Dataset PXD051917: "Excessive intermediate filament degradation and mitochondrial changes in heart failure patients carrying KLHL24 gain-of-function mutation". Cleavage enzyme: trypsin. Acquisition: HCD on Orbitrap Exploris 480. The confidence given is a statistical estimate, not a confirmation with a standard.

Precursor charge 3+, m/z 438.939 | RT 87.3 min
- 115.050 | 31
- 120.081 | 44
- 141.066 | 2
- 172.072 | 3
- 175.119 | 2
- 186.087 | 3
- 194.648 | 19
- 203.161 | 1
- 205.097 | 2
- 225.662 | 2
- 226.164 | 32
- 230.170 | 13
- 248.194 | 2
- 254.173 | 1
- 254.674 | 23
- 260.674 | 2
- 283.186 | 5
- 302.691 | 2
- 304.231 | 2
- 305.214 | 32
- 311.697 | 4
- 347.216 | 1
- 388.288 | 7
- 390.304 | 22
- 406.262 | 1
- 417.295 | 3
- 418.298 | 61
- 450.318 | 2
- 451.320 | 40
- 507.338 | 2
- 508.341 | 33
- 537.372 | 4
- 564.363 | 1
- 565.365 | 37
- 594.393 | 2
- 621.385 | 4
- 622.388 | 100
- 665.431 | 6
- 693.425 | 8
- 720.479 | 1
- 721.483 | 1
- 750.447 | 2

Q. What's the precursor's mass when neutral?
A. M = (m/z − 1.00728) × 3 = 1313.795 Da.

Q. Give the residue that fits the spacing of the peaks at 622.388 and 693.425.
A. The separation is 71.037, consistent with alanine (A) at residue mass 71.037.

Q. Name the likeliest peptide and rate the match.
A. [TMTpro]-LFGAGGGK[TMTpro] (firm)

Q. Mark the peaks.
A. 622.388: b3; 418.298: b1; 120.081: F immonium; 451.320: y1; 565.365: b2; 508.341: y2; 226.164: y1^2; 305.214: tag ion; 115.050: int. GG; 254.674: y2^2; 390.304: a1; 693.425: b4; 665.431: a4; 283.186: y3^2; 537.372: a2; 311.697: y4^2; 172.072: int. GGG; 186.087: int. GAG; 750.447: b5; 594.393: a3; 205.097: int. FG; 347.216: y5^2

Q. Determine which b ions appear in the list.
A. b1, b2, b3, b4 and b5.

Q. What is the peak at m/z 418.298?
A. m/z 418.298 is due to b1, that is, the first residue (L), charge 1+.